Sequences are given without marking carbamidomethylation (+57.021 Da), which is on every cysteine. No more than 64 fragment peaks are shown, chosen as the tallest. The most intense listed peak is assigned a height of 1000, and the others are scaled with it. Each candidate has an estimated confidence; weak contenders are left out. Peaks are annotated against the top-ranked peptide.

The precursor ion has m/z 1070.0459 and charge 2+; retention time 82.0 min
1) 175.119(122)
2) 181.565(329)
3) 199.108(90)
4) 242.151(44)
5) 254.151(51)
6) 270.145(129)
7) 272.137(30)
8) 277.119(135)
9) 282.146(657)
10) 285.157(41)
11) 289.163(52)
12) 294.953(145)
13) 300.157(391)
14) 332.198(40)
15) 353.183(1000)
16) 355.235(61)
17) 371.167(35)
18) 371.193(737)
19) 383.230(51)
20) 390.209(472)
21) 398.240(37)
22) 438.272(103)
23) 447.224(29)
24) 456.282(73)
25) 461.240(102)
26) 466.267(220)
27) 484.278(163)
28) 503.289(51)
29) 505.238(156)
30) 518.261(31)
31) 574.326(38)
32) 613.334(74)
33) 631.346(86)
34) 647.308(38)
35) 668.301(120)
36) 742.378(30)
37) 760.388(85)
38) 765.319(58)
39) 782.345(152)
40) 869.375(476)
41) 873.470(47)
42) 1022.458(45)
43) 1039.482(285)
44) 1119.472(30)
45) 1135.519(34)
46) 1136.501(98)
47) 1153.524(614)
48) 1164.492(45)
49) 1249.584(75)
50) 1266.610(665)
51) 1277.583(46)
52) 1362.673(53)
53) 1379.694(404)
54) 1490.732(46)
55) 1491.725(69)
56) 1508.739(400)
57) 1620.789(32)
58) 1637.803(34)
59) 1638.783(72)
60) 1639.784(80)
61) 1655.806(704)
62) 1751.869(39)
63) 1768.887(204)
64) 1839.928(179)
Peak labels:
ion	m/z
y_1	175.119
K[Acetyl]A internal	242.151
y_2-NH3	272.137
FE internal	277.119
b_2-H2O	282.146
NK[Acetyl] internal	285.157
y_2	289.163
b_2	300.157
AIF internal	332.198
b_3-H2O	353.183
K[Acetyl]AI internal	355.235
b_3	371.193
y_3	390.209
LNK[Acetyl] internal	398.240
a_4	456.282
AIFE internal	461.240
b_4-H2O	466.267
b_4	484.278
IFEI internal	503.289
y_4	505.238
b_5-H2O	613.334
b_5	631.346
y_5	668.301
b_6-H2O	742.378
b_6	760.388
y_6-NH3	765.319
y_6	782.345
y_7	869.375
b_7	873.470
y_8-NH3	1022.458
y_8	1039.482
y_9-H2O	1135.519
y_9-NH3	1136.501
y_9	1153.524
y_10-NH3	1249.584
y_10	1266.610
y_11-NH3	1362.673
y_11	1379.694
y_12-H2O	1490.732
y_12-H2O iso1	1491.725
y_12	1508.739
y_13-H2O	1637.803
y_13-NH3	1638.783
y_13-NH3 iso1	1639.784
y_13	1655.806
y_14-NH3	1751.869
y_14	1768.887
y_15	1839.928
Top hit: EK[Acetyl]AIFEILNK[Acetyl]SNYDTNR
Confidence: strong, 90%
Modifications: acetylation on K2 and acetylation on K10; Monoisotopic mass: 2138.0644 Da; Error: +6.0 ppm; Bond coverage: 15 of 16; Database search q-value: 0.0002; Species: Saccharomyces cerevisiae; Observed mass: 2138.077 Da

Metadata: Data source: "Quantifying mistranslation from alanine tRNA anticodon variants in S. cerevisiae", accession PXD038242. The material is from Saccharomyces cerevisiae. Recorded for this sample: material: cells; medium: medium lacking leucine and uracil. Proteolysis was carried out with trypsin. Acquisition: HCD on Orbitrap Eclipse.